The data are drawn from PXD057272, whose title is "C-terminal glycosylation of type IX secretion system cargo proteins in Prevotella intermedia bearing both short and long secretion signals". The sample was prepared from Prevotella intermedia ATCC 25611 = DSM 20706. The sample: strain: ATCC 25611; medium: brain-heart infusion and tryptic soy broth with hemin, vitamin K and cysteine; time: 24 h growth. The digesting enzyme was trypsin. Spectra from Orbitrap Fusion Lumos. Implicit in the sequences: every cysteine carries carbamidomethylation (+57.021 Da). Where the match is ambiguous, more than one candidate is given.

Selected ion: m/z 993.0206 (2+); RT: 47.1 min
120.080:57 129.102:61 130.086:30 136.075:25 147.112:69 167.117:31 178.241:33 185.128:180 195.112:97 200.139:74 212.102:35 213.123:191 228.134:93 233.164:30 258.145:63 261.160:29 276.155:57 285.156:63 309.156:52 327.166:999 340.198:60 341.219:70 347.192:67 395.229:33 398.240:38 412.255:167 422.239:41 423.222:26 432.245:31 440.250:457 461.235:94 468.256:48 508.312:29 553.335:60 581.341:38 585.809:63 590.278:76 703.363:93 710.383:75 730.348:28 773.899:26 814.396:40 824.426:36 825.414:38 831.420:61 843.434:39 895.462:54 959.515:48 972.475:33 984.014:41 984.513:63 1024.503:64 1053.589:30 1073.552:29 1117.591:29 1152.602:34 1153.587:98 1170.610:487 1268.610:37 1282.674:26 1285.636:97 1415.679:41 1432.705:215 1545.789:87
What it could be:
* (ac)-GLNLIFDPNKQLENAEK (good)
Bond coverage: 15 of 16 | Precursor neutral mass: 1984.027 Da | Stretches of unproven order: G1-L2
What each peak is:
imm(F)	120.080
y1-H2O	129.102
y1-NH3	130.086
y1	147.112
a2	185.128
b2-H2O	195.112
internal-LN-CO	200.139
internal-PN	212.102
b2	213.123
internal-LN	228.134
internal-IF-CO	233.164
y2-H2O	258.145
internal-IF	261.160
y2	276.155
b3-H2O	309.156
b3	327.166
internal-PNK	340.198
internal-LNL	341.219
y3	347.192
a4	412.255
b4-H2O	422.239
b4-NH3	423.222
b4	440.250
y4	461.235
internal-PNKQ	468.256
b5	553.335
internal-PNKQL	581.341
y10++	585.809
y5	590.278
y6	703.363
internal-PNKQLE	710.383
y7-NH3	814.396
y7	831.420
b8-NH3	895.462
y8	959.515
p-H2O++	984.014
p-NH3++	984.513
y9	1073.552
y10-H2O	1152.602
y10-NH3	1153.587
y10	1170.610
y11-NH3	1268.610
b11	1282.674
y11	1285.636
y12-NH3	1415.679
y12	1432.705
y13	1545.789